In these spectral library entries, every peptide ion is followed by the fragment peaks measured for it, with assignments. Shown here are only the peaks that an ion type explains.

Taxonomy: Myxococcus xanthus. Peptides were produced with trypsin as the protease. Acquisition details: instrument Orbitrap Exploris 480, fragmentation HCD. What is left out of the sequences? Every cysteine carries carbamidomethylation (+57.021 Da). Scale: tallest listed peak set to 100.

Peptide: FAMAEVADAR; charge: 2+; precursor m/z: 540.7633
300.157 6 internal-AEV
332.129 9 internal-MAE
350.154 17 b3
432.222 24 y4
531.289 54 y5
660.331 59 y6
731.368 100 y7
862.408 77 y8
Match confidence: 99%

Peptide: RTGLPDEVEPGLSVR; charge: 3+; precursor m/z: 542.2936
263.162 1 b5++
268.166 1 internal-GLP
274.188 2 y2
314.692 48 y6++
342.129 7 internal-PDE
344.193 1 y3-NH3
361.219 10 y3
385.196 7 b7++
400.267 3 a4
428.261 25 b4
434.732 2 b8++
474.306 5 y4
531.325 21 y5
570.241 2 internal-PDEVE
611.353 3 y6-NH3
628.377 100 y6
640.342 22 b6
739.410 5 y7-H2O
741.393 5 a7
757.420 21 y7
769.383 71 b7
840.452 4 a8
850.442 1 b8-H2O
856.492 4 y8
868.450 22 b8
969.493 8 a9
997.495 21 b9
Match confidence: 99%